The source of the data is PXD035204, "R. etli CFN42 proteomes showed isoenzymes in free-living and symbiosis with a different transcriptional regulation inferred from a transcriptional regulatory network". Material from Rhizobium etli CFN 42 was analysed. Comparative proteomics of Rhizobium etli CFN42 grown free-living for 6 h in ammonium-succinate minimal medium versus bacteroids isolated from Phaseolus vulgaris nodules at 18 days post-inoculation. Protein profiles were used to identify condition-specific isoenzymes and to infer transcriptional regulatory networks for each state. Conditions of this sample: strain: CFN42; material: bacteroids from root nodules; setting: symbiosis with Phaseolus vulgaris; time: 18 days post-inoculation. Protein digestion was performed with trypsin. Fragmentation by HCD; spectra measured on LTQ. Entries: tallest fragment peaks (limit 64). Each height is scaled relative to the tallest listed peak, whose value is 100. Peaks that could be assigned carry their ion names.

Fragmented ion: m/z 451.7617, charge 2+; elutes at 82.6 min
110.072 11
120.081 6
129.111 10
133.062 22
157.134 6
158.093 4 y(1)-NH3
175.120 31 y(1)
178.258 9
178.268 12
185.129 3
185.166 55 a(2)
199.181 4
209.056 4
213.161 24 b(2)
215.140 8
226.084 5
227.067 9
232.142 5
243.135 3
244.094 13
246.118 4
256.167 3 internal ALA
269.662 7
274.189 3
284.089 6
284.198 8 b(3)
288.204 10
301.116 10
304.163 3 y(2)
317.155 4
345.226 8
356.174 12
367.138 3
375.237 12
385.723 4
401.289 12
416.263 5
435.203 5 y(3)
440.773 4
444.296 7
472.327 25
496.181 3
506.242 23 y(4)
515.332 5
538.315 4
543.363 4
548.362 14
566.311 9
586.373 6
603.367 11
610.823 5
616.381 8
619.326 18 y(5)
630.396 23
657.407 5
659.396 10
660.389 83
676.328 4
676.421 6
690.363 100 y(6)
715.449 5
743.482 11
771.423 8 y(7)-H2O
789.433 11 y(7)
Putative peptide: LVALAMER - 0.99
Mods: none
Share of listed intensity explained: 38%
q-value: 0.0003
Source protein: Probable oxidoreductase protein (RHE_PF00008, Q2JZT4)
Location: 50-57
Residues whose order the peaks leave open: none